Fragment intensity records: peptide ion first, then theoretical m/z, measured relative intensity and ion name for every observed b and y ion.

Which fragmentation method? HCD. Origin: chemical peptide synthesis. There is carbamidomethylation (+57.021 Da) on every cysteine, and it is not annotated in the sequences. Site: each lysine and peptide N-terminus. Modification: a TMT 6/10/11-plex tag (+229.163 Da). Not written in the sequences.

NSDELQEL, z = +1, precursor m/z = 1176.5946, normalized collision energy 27
344.213 23 b1
431.245 16 b2
546.272 78 b3
675.315 69 b4
788.399 89 b5
916.457 94 b6
1045.500 100 b7

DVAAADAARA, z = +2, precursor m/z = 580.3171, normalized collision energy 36
246.156 3 y2
317.193 15 y3
388.230 100 y4
503.257 3 y5
515.303 14 b3
535.793 25 b9++
574.294 5 y6
586.340 21 b4
645.331 8 y7
657.377 13 b5
772.404 76 b6
843.441 14 b7
914.478 8 b8

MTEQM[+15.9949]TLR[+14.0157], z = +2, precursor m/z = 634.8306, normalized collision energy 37
189.135 100 y1
302.219 28 y2
361.211 38 b1
403.266 14 y3
462.258 17 b2
591.301 53 b3
678.360 4 y5
719.360 47 b4
866.395 7 b5
908.451 6 y7
967.443 12 b6

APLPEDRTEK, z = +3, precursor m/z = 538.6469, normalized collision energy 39
301.207 60 b1
303.687 2 y3++
376.276 26 y1
381.737 59 y4++
398.260 7 b2
439.251 100 y5++
504.787 11 b7++
505.318 15 y2
511.344 53 b3
552.298 17 y7++
555.311 2 b8++
606.366 25 y3
608.840 3 y8++
619.833 5 b9++
657.367 76 y9++
737.440 24 b5
762.467 2 y4
852.466 9 b6
877.494 1 y5
1103.589 4 y7

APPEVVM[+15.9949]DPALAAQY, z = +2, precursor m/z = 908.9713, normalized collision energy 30
182.081 10 y1
301.207 41 b1
310.140 40 y2
381.177 12 y3
398.260 5 b2
452.214 5 y4
565.298 5 y5
624.355 43 b4
723.424 98 b5
733.388 10 y7
822.492 90 b6
969.528 47 b7
1084.555 100 b8
1252.645 28 b10
1365.729 16 b11
1436.766 10 b12
1507.803 5 b13

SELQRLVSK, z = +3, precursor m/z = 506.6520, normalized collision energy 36
317.202 6 b1
376.276 28 y1
416.284 6 y5++
422.248 37 b5++
446.245 47 b2
463.308 100 y2
528.324 11 b7++
536.856 31 y7++
559.329 54 b3
562.376 65 y3
571.840 6 b8++
601.377 14 y8++
675.460 54 y4
687.387 25 b4